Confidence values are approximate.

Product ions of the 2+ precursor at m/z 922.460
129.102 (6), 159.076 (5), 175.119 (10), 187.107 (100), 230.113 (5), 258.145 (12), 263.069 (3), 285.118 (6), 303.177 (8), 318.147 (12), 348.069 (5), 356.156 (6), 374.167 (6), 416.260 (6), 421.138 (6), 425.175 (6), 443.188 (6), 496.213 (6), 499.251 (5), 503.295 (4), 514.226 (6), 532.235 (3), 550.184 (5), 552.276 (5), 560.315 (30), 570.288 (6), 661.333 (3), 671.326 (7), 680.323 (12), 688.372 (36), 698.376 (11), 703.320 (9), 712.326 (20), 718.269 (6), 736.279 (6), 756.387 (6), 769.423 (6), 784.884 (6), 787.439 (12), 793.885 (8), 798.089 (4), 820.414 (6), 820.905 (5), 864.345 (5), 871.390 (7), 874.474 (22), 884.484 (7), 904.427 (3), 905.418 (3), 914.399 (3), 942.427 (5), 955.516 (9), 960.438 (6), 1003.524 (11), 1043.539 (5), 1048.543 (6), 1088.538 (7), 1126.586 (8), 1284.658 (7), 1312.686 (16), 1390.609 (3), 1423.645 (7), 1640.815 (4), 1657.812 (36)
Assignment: SAASGSAGGGSVAKPVSNTAPA (prob. 90%)
Chemical formula: C75H126N24O30; Matched intensity: 45%; Termini: one end was not made by the enzyme; Residues whose order the peaks leave open: S1-A2, S4-G5, S6-A7, G8-V12, P15-V16, S17-T19, P21-A22
Assigned peaks: b2 159.076 | y2 187.107 | b3 230.113 | y3 258.145 | b5-H2O 356.156 | b5 374.167 | b6-H2O 443.188 | internal PVSNT 499.251 | b7-H2O 514.226 | b7 532.235 | internal PVSNTA 570.288 | y8 756.387 | b19-H2O++ 784.884 | b19++ 793.885 | b12-H2O 871.390 | y9 884.484 | b13-H2O 942.427 | y10 955.516 | b13 960.438 | b14 1088.538 | b16 1284.658 | y15 1312.686 | b20 1657.812

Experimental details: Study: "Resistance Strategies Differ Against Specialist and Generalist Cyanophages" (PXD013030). Proteins extracted in 2% SDC with sonication, reduced, alkylated and digested twice with trypsin, desalted on C18 tips; label-free reverse-phase nanoLC (180 min gradient) on a Q Exactive Plus, positive mode, top-10 HCD. Experimental condition: organism: Synechococcus; treatment: cyanophage infection. The proteins were cleaved with trypsin. Frag. method: HCD.